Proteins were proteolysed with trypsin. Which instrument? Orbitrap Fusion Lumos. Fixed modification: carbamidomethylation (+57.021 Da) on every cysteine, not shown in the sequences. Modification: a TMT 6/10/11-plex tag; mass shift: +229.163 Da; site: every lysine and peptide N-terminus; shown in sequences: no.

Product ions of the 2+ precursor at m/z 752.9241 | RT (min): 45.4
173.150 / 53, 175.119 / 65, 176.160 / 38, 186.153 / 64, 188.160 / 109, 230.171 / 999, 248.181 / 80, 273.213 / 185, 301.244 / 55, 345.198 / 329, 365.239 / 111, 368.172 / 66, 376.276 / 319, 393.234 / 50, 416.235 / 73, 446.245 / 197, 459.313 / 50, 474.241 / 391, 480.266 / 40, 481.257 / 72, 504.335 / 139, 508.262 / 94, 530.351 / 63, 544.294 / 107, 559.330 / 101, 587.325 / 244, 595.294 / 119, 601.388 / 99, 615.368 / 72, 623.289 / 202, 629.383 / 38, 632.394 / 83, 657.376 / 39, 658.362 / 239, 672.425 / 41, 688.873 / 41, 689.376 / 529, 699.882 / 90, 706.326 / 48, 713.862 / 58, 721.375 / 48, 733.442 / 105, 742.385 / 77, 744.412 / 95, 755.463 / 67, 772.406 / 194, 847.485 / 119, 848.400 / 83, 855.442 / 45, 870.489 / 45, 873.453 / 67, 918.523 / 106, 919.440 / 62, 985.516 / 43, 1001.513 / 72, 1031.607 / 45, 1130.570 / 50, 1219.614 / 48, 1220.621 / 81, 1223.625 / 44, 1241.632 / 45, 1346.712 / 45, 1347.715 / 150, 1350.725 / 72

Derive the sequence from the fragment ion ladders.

Precursor m/z 752.9241, charge 2+, neutral mass 1503.834 Da.

y series read C-terminus first; origin at water plus a proton (19.018):
y1 376.276: +357.258 = K(+229.16)
y2 504.335: +128.059 = Q
y3 632.394: +128.059 = Q
y4 733.442: +101.048 = T
y5 847.485: +114.043 = N
y6 918.523: +71.038 = A
y7 1031.607: +113.084 = L/I
The whole peptide (MH+) lies 473.23 above the last y ion, matching tentatively D + E, or M(+15.99) + P, after taking off the terminal +229.16, order unknown

From the N-terminus, the b series, with one proton (1.007) as its origin:
b1 345.198: +344.191 = D with the terminal +229.16
b2 474.241: +129.043 = E
b3 587.325: +113.084 = L/I
b4 658.362: +71.037 = A
b5 772.406: +114.044 = N
b6 873.453: +101.047 = T
b7 1001.513: +128.060 = Q
Remaining mass between the last b ion and MH+ - H2O: 485.32 = tentatively K(+229.16) + Q, order unknown

The peptide that matches is DELANTQQK, with a calculated mass of 1503.830 Da. These steps cannot tell L from I.

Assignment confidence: 0.99
Assignments:
- whole tag, 230.171
- b2, 474.241
- b1, 345.198
- y1, 376.276
- b3, 587.325
- b4, 658.362
- a2, 446.245
- b5, 772.406
- y2, 504.335
- y5, 847.485
- y6, 918.523
- y4, 733.442
- a3, 559.330
- precursor-NH3(2+), 744.412
- y3, 632.394
- b7, 1001.513
- y3-NH3, 615.368
- b6, 873.453
- b6-H2O, 855.442
- y7, 1031.607